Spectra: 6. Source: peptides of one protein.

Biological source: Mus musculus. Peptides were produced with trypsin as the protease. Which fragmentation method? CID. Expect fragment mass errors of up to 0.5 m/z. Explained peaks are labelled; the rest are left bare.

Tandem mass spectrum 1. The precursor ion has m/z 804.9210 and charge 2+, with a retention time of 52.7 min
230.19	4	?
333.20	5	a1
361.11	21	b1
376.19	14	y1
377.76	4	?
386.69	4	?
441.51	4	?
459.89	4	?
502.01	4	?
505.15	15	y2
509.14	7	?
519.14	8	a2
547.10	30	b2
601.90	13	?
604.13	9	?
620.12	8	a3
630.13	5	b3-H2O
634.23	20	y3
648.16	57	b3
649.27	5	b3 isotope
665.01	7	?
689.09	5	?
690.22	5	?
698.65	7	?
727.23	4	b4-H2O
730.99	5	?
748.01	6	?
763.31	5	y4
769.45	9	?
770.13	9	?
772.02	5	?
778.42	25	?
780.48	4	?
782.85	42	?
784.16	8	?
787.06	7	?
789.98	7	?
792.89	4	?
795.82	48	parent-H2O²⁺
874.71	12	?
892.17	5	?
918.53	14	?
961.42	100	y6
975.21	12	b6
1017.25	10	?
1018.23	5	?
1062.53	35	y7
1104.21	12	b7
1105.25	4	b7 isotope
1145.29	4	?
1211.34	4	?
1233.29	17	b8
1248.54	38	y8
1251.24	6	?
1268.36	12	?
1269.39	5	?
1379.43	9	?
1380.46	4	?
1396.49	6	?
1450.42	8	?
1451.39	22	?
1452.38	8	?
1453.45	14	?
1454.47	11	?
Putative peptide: (+229.16)-MWTPTEEEK(+229.16) [0.99]

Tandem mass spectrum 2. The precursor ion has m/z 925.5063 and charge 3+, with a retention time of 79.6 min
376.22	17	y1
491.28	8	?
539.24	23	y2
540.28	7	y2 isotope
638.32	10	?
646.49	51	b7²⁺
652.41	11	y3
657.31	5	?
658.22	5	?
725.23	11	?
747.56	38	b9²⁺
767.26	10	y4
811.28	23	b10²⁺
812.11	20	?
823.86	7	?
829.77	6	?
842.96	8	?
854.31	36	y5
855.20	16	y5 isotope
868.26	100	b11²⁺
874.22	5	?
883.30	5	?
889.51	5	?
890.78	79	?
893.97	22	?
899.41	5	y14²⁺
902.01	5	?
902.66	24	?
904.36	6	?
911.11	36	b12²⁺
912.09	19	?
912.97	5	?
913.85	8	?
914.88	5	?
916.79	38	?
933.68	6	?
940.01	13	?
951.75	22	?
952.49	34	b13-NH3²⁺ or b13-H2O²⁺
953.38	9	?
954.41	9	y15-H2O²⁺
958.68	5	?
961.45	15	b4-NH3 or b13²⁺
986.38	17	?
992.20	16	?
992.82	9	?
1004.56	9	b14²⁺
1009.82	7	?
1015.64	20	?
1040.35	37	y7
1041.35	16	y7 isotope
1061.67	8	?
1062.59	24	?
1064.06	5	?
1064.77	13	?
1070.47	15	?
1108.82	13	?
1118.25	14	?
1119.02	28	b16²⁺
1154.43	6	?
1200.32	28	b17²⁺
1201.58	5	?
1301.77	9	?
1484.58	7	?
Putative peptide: (+229.16)-K(+229.16)DFEVVDSDQISVSDLYK(+229.16) [0.99]

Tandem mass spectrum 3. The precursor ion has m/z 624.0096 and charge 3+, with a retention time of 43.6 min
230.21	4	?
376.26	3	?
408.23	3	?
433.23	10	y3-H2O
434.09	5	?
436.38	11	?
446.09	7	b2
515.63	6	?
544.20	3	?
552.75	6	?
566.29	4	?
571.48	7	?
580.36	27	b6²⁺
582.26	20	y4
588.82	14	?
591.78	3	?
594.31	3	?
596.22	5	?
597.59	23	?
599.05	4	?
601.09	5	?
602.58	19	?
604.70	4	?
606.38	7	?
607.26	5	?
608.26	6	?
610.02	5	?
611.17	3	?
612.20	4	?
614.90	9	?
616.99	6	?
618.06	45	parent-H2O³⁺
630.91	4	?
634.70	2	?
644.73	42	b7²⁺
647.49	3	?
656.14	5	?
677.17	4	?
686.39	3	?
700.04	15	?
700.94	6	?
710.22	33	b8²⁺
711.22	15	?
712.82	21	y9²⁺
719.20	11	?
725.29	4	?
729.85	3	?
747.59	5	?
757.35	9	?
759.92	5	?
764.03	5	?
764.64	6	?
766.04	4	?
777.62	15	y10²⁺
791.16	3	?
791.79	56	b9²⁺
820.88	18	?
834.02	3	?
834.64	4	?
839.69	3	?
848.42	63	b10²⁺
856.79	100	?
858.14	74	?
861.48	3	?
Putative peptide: (+229.16)-SEINK(+229.16)EEMYIR [0.99]

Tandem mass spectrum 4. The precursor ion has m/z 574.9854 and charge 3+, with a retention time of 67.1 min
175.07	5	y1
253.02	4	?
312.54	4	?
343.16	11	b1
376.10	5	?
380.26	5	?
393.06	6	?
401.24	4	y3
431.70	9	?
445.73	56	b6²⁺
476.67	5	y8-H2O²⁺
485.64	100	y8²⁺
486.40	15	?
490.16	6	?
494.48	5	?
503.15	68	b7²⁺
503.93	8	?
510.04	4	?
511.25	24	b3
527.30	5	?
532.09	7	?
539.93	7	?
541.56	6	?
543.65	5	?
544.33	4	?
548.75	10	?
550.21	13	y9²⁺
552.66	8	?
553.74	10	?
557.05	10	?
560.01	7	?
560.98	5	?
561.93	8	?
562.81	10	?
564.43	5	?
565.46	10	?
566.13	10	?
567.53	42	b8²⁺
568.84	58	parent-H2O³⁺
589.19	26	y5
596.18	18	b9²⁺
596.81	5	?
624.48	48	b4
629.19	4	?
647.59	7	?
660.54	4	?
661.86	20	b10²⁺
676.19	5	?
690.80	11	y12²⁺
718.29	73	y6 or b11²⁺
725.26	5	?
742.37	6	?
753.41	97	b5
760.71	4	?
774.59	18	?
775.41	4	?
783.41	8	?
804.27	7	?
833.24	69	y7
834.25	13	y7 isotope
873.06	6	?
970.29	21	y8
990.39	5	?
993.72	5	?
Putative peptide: (+229.16)-LPALEHDEGMLLR [0.99]

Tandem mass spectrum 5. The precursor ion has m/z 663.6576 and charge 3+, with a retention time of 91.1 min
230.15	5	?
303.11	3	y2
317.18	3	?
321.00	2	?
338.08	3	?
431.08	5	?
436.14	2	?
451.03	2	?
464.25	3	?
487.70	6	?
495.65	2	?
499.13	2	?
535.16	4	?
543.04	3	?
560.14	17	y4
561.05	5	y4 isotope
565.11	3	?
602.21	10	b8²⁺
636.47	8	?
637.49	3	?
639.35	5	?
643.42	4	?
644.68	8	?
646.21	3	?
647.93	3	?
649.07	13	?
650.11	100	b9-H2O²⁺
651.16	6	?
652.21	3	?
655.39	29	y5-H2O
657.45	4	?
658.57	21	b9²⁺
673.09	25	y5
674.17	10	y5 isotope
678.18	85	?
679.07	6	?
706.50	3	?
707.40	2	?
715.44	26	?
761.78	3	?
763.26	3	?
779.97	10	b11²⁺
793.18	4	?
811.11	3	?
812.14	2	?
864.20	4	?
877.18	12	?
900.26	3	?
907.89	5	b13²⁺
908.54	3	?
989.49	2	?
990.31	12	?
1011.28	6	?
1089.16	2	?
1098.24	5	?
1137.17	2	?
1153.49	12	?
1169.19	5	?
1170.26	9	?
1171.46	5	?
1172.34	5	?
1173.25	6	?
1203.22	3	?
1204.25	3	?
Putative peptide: (+229.16)-MEASYYDNIIEQQR [0.99]

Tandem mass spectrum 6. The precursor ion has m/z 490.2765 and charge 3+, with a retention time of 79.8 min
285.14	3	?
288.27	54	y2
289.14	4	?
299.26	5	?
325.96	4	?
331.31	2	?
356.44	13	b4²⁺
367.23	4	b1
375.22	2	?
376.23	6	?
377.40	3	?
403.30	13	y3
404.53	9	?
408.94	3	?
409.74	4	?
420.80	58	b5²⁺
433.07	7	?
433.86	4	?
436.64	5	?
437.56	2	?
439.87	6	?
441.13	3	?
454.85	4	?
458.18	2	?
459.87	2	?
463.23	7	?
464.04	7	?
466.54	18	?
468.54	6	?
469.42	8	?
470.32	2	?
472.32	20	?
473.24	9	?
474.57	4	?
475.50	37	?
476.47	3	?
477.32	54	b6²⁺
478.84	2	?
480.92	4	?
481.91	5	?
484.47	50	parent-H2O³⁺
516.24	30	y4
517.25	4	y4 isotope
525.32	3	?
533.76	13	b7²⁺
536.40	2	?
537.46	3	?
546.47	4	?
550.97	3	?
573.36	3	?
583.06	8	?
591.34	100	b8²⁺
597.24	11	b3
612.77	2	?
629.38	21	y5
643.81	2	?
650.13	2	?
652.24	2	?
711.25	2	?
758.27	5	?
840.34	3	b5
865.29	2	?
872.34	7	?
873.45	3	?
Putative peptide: (+229.16)-HVMNELIDLR [0.99]

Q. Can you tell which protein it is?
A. Dedicator of cytokinesis protein 3 (Dock3, Q8CIQ7).